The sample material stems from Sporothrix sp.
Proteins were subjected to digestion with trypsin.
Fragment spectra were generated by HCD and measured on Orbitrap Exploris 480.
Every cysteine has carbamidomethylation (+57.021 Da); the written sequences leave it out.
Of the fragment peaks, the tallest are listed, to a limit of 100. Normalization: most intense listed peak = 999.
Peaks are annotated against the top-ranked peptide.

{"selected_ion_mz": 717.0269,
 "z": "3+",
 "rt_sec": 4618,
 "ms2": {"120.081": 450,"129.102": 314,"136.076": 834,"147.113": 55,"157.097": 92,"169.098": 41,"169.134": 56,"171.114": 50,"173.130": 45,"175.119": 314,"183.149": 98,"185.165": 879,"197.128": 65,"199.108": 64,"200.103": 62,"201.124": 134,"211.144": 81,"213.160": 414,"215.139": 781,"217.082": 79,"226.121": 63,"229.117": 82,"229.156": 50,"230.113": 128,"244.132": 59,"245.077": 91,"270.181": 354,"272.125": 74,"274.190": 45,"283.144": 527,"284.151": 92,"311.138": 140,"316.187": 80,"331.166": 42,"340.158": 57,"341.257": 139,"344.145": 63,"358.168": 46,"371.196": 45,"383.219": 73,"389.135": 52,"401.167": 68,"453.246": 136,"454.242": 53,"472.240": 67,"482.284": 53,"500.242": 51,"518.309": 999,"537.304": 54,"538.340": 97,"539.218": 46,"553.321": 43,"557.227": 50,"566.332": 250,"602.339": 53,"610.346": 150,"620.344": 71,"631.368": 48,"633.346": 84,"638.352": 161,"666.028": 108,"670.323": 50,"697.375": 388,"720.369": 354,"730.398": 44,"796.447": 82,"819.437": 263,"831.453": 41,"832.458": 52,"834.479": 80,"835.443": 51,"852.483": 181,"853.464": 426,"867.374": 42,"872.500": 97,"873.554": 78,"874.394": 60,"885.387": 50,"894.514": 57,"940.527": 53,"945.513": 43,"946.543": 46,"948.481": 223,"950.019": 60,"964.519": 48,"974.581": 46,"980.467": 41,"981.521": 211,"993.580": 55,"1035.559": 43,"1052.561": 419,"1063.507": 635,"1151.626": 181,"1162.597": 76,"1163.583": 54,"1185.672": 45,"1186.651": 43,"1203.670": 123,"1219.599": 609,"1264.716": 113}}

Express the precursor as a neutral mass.
Take the m/z, subtract 1.00728, multiply what remains by 3, and you get 2148.059 Da.

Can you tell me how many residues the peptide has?
Number of residues: 21.

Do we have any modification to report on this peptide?
No modifications to list.

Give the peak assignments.
120.08 is Imm-F; 136.08 is Imm-Y; 175.12 is y1; 226.12 is int. GVS-H2O; 244.13 is int. GVS; 283.14 is a2; 311.14 is b2; 383.22 is y3; 482.28 is y4; 553.32 is y5; 610.35 is y6; 697.38 is y7; 796.45 is y8; 835.44 is y9-H2O; 853.46 is y9; 981.52 is y10; 1052.56 is y11; 1151.63 is y12; 1264.72 is y13

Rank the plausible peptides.
1. YFSEGDSVLVAQGVSGAVAHR - 99%

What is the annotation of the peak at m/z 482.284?
m/z 482.284: y4, the last 4 residues (VAHR), charge 1+.

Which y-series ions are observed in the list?
y1, y3, y4, y5, y6, y7, y8, y9, y10, y11, y12 and y13.

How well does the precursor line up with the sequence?
The computed m/z is 717.0273; the error is therefore -0.5 ppm.